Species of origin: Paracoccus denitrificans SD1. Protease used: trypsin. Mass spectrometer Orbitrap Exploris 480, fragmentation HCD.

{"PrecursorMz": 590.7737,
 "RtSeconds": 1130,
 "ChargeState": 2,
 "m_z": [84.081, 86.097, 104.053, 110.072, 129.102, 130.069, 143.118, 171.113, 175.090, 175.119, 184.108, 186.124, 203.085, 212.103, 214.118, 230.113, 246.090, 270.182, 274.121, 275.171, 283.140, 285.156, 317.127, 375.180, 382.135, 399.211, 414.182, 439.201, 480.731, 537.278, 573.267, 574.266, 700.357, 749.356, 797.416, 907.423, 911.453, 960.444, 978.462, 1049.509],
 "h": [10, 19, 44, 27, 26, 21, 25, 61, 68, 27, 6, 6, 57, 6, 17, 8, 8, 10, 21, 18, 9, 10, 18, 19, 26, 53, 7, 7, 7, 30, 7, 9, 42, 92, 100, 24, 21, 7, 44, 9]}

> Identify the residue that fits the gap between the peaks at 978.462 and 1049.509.
Peak-to-peak difference 71.047; matches alanine (A), residue mass 71.037.

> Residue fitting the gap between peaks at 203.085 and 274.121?
Difference 71.036, in line with alanine (A) (residue mass 71.037).

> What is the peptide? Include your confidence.
MAAGTPDYAQR (prob. 99%)

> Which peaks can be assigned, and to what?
[(104.053, "imm M"), (175.090, "a2"), (175.119, "y1"), (203.085, "b2"), (212.103, "internal AGT-H2O"), (230.113, "internal AGT"), (274.121, "b3"), (375.180, "y6²⁺"), (414.182, "b5-H2O"), (480.731, "y9-H2O²⁺"), (537.278, "y4"), (749.356, "y6"), (907.423, "y8"), (960.444, "y9-H2O"), (978.462, "y9"), (1049.509, "y10")]
Likely also present: VAVNPPGQAAEK/2 at m/z 590.82, with b2 171.113, b3 270.182, y7 700.357, y8 797.416, y9 911.453